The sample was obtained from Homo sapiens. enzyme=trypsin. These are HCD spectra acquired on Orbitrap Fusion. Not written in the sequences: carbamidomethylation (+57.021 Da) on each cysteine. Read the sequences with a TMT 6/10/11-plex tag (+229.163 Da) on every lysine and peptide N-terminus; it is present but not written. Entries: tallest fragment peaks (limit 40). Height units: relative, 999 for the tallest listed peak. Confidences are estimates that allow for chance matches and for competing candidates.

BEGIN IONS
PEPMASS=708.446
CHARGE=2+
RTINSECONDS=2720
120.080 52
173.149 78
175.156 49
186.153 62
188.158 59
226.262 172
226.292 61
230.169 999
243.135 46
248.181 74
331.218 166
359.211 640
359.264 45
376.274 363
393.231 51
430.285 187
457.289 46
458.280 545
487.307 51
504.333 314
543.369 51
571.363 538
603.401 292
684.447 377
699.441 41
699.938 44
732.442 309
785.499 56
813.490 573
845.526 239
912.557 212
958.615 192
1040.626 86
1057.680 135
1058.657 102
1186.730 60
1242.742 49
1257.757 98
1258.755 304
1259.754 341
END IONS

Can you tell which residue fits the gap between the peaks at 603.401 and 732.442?
The interval measures 129.041 and matches glutamate (E), residue mass 129.043.

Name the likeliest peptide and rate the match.
EVLLEVQK (99%)

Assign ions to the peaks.
376.274  y_1
504.333  y_2
603.401  y_3
732.442  y_4
845.526  y_5
958.615  y_6
1057.680  y_7
359.211  b_1
458.280  b_2
571.363  b_3
684.447  b_4
813.490  b_5
912.557  b_6
487.307  y_2-NH3
331.218  a_1
430.285  a_2
543.369  a_3
785.499  a_5
699.441  prec-H2O 2+
699.938  prec-NH3 2+
243.135  internal LE
230.169  intact tag